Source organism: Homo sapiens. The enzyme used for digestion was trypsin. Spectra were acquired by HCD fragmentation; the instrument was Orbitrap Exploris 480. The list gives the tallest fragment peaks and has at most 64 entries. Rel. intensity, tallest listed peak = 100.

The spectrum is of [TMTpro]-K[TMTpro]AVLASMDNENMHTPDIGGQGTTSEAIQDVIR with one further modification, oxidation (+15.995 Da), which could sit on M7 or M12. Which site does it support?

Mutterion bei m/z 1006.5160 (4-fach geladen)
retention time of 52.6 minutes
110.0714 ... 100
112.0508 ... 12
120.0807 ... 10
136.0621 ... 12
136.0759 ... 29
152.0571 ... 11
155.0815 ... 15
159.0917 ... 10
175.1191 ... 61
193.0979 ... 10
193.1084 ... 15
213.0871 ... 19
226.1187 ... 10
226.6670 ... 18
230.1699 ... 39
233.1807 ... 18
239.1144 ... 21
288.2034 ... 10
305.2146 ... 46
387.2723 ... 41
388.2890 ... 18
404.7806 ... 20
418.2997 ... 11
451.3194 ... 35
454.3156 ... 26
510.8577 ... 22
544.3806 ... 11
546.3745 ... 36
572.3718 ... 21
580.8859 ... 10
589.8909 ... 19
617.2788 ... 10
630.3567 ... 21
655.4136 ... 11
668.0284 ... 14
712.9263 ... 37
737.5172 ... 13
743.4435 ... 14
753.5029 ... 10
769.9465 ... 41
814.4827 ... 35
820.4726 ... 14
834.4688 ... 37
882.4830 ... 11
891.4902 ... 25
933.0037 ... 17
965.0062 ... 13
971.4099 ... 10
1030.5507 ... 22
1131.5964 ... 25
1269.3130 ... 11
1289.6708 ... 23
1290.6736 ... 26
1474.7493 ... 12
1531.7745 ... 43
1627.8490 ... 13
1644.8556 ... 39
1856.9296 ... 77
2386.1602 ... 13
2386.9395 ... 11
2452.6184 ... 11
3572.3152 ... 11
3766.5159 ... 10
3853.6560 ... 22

The modification resides on M12; written in full, [TMTpro]-K[TMTpro]AVLASMDNENM[Oxidation]HTPDIGGQGTTSEAIQDVIR. M12, not M7, is consistent with b(8) 2+ at 712.9263, b(9) 2+ at 769.9465 and b(10) 2+ at 834.4688.

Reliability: 99%
Fragment annotation:
m/z 110.0714: imm(H)
m/z 175.1191: y(1)
m/z 213.0871: int PD
m/z 239.1144: int HT
m/z 288.2034: y(2)
m/z 305.2146: tag ion
m/z 387.2723: y(3)
m/z 404.7806: b(2) 2+
m/z 454.3156: b(3) 2+
m/z 510.8577: b(4) 2+
m/z 546.3745: b(5) 2+
m/z 580.8859: b(6)-H2O 2+
m/z 589.8909: b(6) 2+
m/z 630.3567: y(5)
m/z 655.4136: b(7) 2+
m/z 712.9263: b(8) 2+
m/z 737.5172: b(1)
m/z 743.4435: y(6)
m/z 769.9465: b(9) 2+
m/z 814.4827: y(7)
m/z 834.4688: b(10) 2+
m/z 882.4830: b(11)-H2O 2+
m/z 891.4902: b(11) 2+
m/z 965.0062: b(12) 2+
m/z 1030.5507: y(9)
m/z 1131.5964: y(10)
m/z 1289.6708: y(12)
m/z 1290.6736: y(12) isotope
m/z 1474.7493: y(14)
m/z 1531.7745: y(15)
m/z 1644.8556: y(16)
m/z 1856.9296: y(18)